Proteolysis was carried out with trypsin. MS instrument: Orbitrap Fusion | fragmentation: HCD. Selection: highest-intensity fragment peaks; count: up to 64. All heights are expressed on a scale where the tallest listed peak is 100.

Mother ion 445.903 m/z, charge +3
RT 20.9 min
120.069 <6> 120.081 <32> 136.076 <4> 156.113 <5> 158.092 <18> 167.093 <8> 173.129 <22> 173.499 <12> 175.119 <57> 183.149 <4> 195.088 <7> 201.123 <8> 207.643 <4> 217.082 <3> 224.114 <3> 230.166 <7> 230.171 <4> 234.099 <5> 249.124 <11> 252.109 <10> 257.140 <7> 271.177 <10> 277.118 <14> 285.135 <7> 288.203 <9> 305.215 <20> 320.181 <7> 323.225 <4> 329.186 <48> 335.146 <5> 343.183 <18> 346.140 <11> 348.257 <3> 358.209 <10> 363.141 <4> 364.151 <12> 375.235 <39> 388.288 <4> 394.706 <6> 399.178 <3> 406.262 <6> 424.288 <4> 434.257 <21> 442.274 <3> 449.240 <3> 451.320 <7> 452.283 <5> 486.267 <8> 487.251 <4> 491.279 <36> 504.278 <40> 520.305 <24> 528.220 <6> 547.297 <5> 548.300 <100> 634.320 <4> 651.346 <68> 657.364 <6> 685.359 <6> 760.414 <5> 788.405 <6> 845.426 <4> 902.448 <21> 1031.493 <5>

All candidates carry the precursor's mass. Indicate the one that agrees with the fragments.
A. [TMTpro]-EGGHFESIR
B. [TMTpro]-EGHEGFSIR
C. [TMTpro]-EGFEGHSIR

A - [TMTpro]-EGGHFESIR.

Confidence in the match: very high
Fragment assignments: {"175.119": "y1", "288.203": "y2", "375.235": "y3", "504.278": "y4", "651.346": "y5", "788.405": "y6", "394.706": "y6^2+", "845.426": "y7", "902.448": "y8", "434.257": "b1", "491.279": "b2", "548.300": "b3", "685.359": "b4", "343.183": "b4^2+", "158.092": "y1-NH3", "271.177": "y2-NH3", "358.209": "y3-NH3", "486.267": "y4-H2O", "487.251": "y4-NH3", "634.320": "y5-NH3", "406.262": "a1", "520.305": "a3", "657.364": "a4", "167.093": "int(GH-CO)", "173.129": "int(SI-CO)", "195.088": "int(GH)", "201.123": "int(SI)", "217.082": "int(ES)", "249.124": "int(FE-CO)", "252.109": "int(GGH)", "257.140": "int(HF-CO)", "277.118": "int(FE)", "285.135": "int(HF)", "346.140": "int(FES-H2O)", "364.151": "int(FES)", "399.178": "int(GGHF)", "120.081": "Imm-F", "305.215": "whole tag"}